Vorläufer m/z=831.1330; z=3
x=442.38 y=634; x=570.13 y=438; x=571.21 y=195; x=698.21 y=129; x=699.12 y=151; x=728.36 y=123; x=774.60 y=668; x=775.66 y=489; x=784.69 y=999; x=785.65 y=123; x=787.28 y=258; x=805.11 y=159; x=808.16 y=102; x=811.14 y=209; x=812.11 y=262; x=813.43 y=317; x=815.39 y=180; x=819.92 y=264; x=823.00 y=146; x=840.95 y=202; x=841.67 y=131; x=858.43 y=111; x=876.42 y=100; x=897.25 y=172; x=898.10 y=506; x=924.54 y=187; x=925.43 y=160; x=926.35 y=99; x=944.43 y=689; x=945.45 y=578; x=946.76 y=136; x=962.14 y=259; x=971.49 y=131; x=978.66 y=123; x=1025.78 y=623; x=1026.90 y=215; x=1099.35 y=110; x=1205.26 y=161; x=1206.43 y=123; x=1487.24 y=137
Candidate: [+229.1629]-VASIQSEPGQQNVLLQQPLGR
Est. probability: 90%
Modifications: a TMT 6/10/11-plex tag on the N-terminus
Formula: C105[13C]4H184N31[15N]O34
Explained intensity: 50%
Bond coverage: 9 of 20
Protein match: Protein unc-80 homolog (Unc80, Q8BLN6)
Location: 3108-3128
Organism: Mus musculus
Neutral mass: 2490.377 Da
Labelled peaks:
- y4, 442.38
- y5, 570.13
- y5+i, 571.21
- y6, 698.21
- b5, 728.36
- y14²⁺, 774.60
- b13²⁺, 784.69
- b6, 815.39
- b14²⁺, 840.95
- b15²⁺, 897.25
- y8, 924.54
- b7, 944.43
- y17²⁺, 946.76
- b17²⁺, 1025.78

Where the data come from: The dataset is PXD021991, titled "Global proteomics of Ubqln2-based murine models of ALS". The study's record names Homo sapiens and Mus musculus. The study asks how loss or mutation of the proteasome shuttle UBQLN2, linked to familial ALS/FTD, changes the proteome of mouse neural tissue. This dataset is one TMT10-plex of hippocampus from Ubqln2 knockout and wild-type littermate male mice. It was split into 12 high-pH reversed-phase fractions, each analysed by SPS-MS3. Experimental condition: material: hippocampus; tmt channels: Ubqln2 knockout and wild type littermates mixed; method: TMT10-plex SPS-MS3, Orbitrap Fusion; fraction: 8. The peptides result from digestion with trypsin. Spectra were acquired by CID fragmentation. Expect fragment mass errors of up to 0.5 m/z.